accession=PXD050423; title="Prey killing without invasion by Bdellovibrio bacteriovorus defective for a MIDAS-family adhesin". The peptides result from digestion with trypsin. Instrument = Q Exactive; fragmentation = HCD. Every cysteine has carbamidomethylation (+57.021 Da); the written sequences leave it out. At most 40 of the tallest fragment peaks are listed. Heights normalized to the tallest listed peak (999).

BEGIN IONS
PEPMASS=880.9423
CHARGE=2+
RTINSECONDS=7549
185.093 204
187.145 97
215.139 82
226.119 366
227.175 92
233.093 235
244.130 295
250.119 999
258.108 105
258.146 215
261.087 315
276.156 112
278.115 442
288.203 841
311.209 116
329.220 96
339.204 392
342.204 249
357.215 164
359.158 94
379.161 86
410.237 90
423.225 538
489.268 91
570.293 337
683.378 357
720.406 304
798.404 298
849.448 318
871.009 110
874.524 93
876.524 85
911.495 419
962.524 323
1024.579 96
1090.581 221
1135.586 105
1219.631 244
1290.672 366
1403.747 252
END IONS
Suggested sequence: NYTTEQILDLFFEK, 99%
Modifications: none
Error: +1.8 ppm
Share of listed intensity explained: 46%
Peptide ends: one end was not made by the enzyme
Order taken from the database: N1-Y2, T4-Q6, E13-K14
Ion assignments: 227.175 [int. IL], 250.119 [a2], 258.108 [int. EQ], 258.146 [y2-H2O], 261.087 [b2-NH3], 276.156 [y2], 278.115 [b2], 342.204 [int. ILD], 359.158 [int. TEQ], 379.161 [b3], 423.225 [y3], 570.293 [y4], 683.378 [y5], 798.404 [y6], 911.495 [y7], 1024.579 [y8]